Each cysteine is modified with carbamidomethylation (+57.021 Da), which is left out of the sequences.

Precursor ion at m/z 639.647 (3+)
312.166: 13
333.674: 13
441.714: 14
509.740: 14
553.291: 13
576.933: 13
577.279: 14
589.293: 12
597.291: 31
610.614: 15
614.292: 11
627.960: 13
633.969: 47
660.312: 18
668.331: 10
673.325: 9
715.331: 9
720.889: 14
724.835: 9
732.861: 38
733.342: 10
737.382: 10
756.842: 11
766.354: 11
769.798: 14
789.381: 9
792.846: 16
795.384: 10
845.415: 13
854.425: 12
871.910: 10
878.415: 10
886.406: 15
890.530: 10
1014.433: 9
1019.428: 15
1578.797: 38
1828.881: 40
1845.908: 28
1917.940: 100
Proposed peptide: AGT[Dehydrated]QIENIEEDFRDGLK [0.35]
Measured neutral mass: 1915.919 Da
Interpreted peaks: 633.969 precursor-NH3 3+, 1828.881 y16-NH3, 732.861 y12 2+, 1845.908 y16, 668.331 y11 2+, 789.381 y13 2+

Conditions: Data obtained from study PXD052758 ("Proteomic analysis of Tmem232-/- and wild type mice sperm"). The sample originates from Mus musculus. Conditions of this sample: material: sperm from caudal epididymis; time: 8 weeks old; multiplexed genotypes: Tmem232 knockout and wild type. Cleaved with trypsin. Instrument = timsTOF Pro. The software merged each recognised isotope cluster into one peak at charge 1.